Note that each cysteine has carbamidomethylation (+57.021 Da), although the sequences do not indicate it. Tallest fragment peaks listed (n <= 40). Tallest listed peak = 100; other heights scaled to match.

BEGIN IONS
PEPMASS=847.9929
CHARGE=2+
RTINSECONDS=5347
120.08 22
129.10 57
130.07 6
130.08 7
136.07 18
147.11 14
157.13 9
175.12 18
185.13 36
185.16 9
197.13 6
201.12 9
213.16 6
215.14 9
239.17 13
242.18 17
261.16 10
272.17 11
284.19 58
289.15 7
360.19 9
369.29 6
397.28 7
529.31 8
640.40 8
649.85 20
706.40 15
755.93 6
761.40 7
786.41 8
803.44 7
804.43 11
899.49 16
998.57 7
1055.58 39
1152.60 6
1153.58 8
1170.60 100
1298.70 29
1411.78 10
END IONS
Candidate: IAVLKDGVLQQ(deam)VGTPR
Chance of being right: 0.50
Close rivals: IAVLKDGVLQ(deam)QVGTPR (0.45)
Positional isomers that this scan does not fully resolve.
Observed mass: 1693.971 Da
Fragment ions (top candidate): 157.13: a2, 175.12: y1, 185.13: b2, 185.16: internal-VL-28, 213.16: internal-VL, 242.18: internal-LK, 272.17: y2, 284.19: b3, 369.29: a4, 397.28: b4, 529.31: y5, 640.40: b6, 649.85: y12^2+, 706.40: y13^2+, 755.93: y14^2+, 786.41: y7, 899.49: y8, 998.57: y9, 1055.58: y10, 1152.60: y11-18, 1153.58: y11-17, 1170.60: y11, 1298.70: y12, 1411.78: y13

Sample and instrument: The peptides come from proteins digested with trypsin. Instrument = Q Exactive Plus; fragmentation = HCD.